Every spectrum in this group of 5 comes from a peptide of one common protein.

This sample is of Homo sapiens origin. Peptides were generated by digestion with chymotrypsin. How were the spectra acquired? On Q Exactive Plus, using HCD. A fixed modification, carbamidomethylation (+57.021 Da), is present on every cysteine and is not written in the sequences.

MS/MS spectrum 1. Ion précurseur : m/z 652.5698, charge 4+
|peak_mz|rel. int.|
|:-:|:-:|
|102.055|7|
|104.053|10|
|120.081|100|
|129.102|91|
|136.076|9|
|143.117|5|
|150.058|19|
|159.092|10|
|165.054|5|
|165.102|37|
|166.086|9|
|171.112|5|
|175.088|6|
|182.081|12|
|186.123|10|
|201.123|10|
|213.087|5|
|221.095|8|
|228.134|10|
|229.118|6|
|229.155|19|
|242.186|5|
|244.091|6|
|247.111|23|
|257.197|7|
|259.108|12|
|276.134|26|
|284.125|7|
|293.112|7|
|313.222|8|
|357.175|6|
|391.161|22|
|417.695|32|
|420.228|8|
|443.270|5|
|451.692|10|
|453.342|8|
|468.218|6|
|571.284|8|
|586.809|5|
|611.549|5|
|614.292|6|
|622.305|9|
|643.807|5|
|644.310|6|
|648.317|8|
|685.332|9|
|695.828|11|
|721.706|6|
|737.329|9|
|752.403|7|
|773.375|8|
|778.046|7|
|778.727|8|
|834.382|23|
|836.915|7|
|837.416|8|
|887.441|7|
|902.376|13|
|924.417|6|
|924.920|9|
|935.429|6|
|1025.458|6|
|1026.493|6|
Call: FQDIKKPAEDEWGKTPDAMKAAM - near certain
What each peak is:
* 102.055 = imm. E
* 104.053 = imm. M
* 120.081 = imm. F
* 150.058 = y1
* 159.092 = imm. W
* 186.123 = int. GK
* 201.123 = int. DI-CO
* 213.087 = int. PD
* 221.095 = y2
* 229.118 = int. DI
* 242.186 = int. IK
* 244.091 = int. QD
* 257.197 = int. KK
* 259.108 = b2-NH3
* 276.134 = b2
* 284.125 = int. PDA
* 357.175 = int. QDI
* 391.161 = b3
* 417.695 = y8²⁺
* 420.228 = y4
* 468.218 = y9²⁺
* 614.292 = int. PDAMKA
* 622.305 = y6
* 648.317 = p-NH3⁴⁺
* 737.329 = y7
* 778.046 = y21³⁺
* 834.382 = y8
* 836.915 = b14²⁺
* 837.416 = b14²⁺ 13C
* 887.441 = b15²⁺
* 924.417 = y17²⁺
* 924.920 = y17²⁺ 13C
* 935.429 = y9

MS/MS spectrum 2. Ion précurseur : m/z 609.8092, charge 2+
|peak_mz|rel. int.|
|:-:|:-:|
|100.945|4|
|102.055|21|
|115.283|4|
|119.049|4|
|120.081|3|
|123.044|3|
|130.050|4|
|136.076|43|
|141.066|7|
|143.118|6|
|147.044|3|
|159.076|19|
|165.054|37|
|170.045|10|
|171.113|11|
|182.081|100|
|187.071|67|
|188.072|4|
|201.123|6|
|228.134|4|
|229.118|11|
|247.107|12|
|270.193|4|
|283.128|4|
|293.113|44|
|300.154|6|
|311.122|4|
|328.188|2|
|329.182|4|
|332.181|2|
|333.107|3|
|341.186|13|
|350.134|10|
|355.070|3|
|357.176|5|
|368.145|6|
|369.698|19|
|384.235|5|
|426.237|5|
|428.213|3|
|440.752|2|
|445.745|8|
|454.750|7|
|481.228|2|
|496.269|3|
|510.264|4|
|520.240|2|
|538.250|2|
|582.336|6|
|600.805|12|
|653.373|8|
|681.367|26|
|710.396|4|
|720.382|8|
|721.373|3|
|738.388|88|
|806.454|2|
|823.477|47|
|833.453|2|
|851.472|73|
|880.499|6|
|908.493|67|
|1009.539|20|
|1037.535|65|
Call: RLGGPEAGLGEY - near certain
What each peak is:
* 102.055 = imm. E
* 136.076 = imm. Y
* 143.118 = int. LG-CO
* 159.076 = int. GE-CO
* 171.113 = int. LG
* 182.081 = y1
* 187.071 = int. GE
* 228.134 = int. LGG
* 270.193 = b2
* 293.113 = y2-H2O
* 300.154 = int. LGE
* 311.122 = y2
* 332.181 = b7-H2O²⁺
* 341.186 = b7²⁺
* 350.134 = y3-H2O
* 357.176 = int. GLGE
* 368.145 = y3
* 369.698 = b8²⁺
* 384.235 = b4
* 426.237 = b9²⁺
* 445.745 = b10-H2O²⁺
* 454.750 = b10²⁺
* 481.228 = y4
* 510.264 = b11-H2O²⁺
* 520.240 = y5-H2O
* 538.250 = y5
* 600.805 = p-H2O²⁺
* 653.373 = a7
* 681.367 = b7
* 710.396 = a8
* 720.382 = b8-H2O
* 738.388 = b8
* 823.477 = a9
* 851.472 = b9
* 880.499 = a10
* 908.493 = b10
* 1009.539 = a11
* 1037.535 = b11

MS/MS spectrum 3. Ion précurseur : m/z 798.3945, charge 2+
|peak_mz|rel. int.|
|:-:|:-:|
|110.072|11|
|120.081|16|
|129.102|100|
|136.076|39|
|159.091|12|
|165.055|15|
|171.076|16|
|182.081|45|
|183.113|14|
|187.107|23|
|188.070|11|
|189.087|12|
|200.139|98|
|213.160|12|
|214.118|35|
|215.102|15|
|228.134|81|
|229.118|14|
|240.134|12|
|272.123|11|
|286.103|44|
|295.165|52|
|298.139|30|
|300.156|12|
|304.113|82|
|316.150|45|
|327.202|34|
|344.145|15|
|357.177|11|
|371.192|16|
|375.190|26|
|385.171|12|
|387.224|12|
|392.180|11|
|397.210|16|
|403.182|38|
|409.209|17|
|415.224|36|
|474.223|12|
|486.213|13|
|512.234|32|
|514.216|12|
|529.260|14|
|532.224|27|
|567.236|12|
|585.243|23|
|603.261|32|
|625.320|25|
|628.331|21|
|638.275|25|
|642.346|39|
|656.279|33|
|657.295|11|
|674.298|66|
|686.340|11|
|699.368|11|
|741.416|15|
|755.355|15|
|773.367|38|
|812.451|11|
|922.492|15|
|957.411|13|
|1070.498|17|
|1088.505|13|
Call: STDVEAAVN[Deamidated]SLVNLY - very likely
What each peak is:
* 136.076 = imm. Y
* 171.076 = b2-H2O
* 182.081 = y1
* 187.107 = int. DV-CO
* 189.087 = b2
* 200.139 = int. NL-CO
* 213.160 = int. LV
* 214.118 = int. VN
* 215.102 = int. DV
* 228.134 = int. NL
* 229.118 = int. VE
* 272.123 = int. EAA
* 286.103 = b3-H2O
* 295.165 = y2
* 298.139 = int. TDV-H2O
* 300.156 = int. VEA
* 304.113 = b3
* 316.150 = int. TDV
* 327.202 = int. LVN
* 344.145 = int. DVE
* 357.177 = int. AAVN[Deamidated]
* 371.192 = int. VEAA
* 375.190 = a4
* 385.171 = b4-H2O
* 392.180 = y3-NH3
* 403.182 = b4
* 409.209 = y3
* 514.216 = b5-H2O
* 532.224 = b5
* 603.261 = b6
* 674.298 = b7
* 755.355 = b8-H2O
* 773.367 = b8
* 922.492 = y8
* 957.411 = b10-H2O
* 1070.498 = b11-H2O
* 1088.505 = b11

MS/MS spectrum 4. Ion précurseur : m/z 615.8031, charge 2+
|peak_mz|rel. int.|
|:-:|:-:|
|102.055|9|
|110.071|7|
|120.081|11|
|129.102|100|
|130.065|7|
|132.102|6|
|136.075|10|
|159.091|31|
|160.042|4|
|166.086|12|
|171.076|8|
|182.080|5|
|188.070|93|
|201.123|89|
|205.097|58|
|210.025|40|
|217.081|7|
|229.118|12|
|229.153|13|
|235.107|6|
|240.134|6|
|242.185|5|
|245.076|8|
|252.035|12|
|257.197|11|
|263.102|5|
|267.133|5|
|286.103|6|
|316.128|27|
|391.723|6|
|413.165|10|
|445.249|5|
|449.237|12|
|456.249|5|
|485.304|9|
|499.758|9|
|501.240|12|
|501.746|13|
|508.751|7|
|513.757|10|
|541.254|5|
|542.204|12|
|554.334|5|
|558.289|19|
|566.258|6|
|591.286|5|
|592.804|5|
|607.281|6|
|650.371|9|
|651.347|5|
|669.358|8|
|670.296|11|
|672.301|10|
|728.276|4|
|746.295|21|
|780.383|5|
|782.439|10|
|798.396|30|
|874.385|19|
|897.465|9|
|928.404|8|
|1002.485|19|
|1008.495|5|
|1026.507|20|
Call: DIKKPAEDEW - near certain
What each peak is:
* 102.055 = imm. E
* 159.091 = imm. W
* 201.123 = a2
* 205.097 = y1
* 217.081 = int. ED-CO
* 229.118 = b2
* 242.185 = int. IK
* 245.076 = int. ED
* 257.197 = int. KK
* 316.128 = y2-H2O
* 391.723 = b7²⁺
* 413.165 = int. PAED
* 449.237 = b8²⁺
* 485.304 = b4
* 501.746 = y8²⁺
* 513.757 = b9²⁺
* 542.204 = int. PAEDE
* 558.289 = y9²⁺
* 746.295 = y6
* 782.439 = b7
* 874.385 = y7
* 897.465 = b8
* 1002.485 = y8
* 1008.495 = b9-H2O
* 1026.507 = b9

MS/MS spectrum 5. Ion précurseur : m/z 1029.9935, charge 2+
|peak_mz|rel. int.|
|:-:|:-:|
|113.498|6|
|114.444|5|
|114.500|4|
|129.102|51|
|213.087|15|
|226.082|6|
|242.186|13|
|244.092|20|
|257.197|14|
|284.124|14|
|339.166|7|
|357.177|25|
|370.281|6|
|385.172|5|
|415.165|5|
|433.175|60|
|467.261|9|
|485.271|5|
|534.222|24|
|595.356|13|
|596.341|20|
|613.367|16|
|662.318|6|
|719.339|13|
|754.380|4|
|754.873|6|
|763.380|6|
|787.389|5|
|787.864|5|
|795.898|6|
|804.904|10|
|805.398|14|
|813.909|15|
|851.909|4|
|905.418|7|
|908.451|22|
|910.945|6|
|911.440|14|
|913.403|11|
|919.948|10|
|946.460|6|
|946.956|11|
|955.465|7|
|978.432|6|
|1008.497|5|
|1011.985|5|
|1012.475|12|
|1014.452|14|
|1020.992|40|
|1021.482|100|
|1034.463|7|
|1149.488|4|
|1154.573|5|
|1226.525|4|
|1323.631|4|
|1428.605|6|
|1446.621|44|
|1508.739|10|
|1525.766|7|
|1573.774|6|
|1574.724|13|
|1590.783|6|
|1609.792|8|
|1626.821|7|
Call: QDIKKPAEDEWGKTPDAM - near certain
What each peak is:
* 213.087 = int. PD
* 226.082 = b2-H2O
* 242.186 = int. IK
* 244.092 = b2
* 257.197 = int. KK
* 284.124 = int. PDA
* 339.166 = b3-H2O
* 357.177 = b3
* 370.281 = int. IKK
* 385.172 = int. TPDA
* 415.165 = y4-H2O
* 433.175 = y4
* 467.261 = b4-H2O
* 485.271 = b4
* 534.222 = y5
* 595.356 = b5-H2O
* 596.341 = b5-NH3
* 613.367 = b5
* 662.318 = y6
* 719.339 = y7
* 754.380 = b13-H2O²⁺
* 754.873 = b13-NH3²⁺
* 763.380 = b13²⁺
* 787.864 = y14²⁺
* 804.904 = b14-H2O²⁺
* 805.398 = b14-NH3²⁺
* 813.909 = b14²⁺
* 851.909 = y15²⁺
* 905.418 = y8
* 908.451 = y16²⁺
* 910.945 = b16-H2O²⁺
* 911.440 = b16-NH3²⁺
* 919.948 = b16²⁺
* 946.460 = b17-H2O²⁺
* 946.956 = b17-NH3²⁺
* 955.465 = b17²⁺
* 1008.497 = b9-NH3
* 1020.992 = p-H2O²⁺
* 1021.482 = p-NH3²⁺
* 1034.463 = y9
* 1149.488 = y10
* 1154.573 = b10
* 1323.631 = b11-NH3
* 1428.605 = y13-H2O
* 1446.621 = y13
* 1508.739 = b13-NH3
* 1525.766 = b13
* 1574.724 = y14
* 1609.792 = b14-NH3
* 1626.821 = b14

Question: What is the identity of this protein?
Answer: Ferritin light chain (FTL, P02792).

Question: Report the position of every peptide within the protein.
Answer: STDVEAAVNSLVNLY (10-24), FQDIKKPAEDEWGKTPDAMKAAM (79-101), QDIKKPAEDEWGKTPDAM (80-97), DIKKPAEDEW (81-90), RLGGPEAGLGEY (154-165).

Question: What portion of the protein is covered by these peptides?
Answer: 50/175 residues (29%).